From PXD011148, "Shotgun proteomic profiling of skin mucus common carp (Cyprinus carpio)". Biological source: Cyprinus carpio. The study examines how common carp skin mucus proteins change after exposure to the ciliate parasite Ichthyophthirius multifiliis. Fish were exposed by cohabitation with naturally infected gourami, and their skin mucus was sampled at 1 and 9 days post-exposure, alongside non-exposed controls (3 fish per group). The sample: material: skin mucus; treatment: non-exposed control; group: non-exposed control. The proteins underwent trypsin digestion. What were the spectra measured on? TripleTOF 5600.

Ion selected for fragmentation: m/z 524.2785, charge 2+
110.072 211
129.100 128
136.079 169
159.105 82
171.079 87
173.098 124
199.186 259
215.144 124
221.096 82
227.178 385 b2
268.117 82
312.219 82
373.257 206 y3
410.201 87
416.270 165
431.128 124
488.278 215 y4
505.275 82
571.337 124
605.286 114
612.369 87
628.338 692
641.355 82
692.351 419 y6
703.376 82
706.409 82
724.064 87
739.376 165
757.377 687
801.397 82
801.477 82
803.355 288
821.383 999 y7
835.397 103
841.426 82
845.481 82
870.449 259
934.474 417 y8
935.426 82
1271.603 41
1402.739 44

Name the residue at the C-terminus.
R, arginine.

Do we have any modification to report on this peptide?
Yes. What should be reported: oxidation on M5.

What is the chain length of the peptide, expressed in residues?
Residues: 9.

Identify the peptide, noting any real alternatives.
  ILEGM(ox)DVVR (confidence 0.99)

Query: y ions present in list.
y3, y4, y6, y7 and y8.

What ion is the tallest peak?
The ion observed at m/z 821.383 is y7. It represents the last 7 residues (EGMDVVR), charge 1+.

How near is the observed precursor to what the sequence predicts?
From the calculated m/z, 524.2788, an error of -0.6 ppm follows.

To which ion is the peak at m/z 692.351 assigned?
The peak at m/z 692.351 belongs to y6, i.e. the last 6 residues (GMDVVR), charge 1+.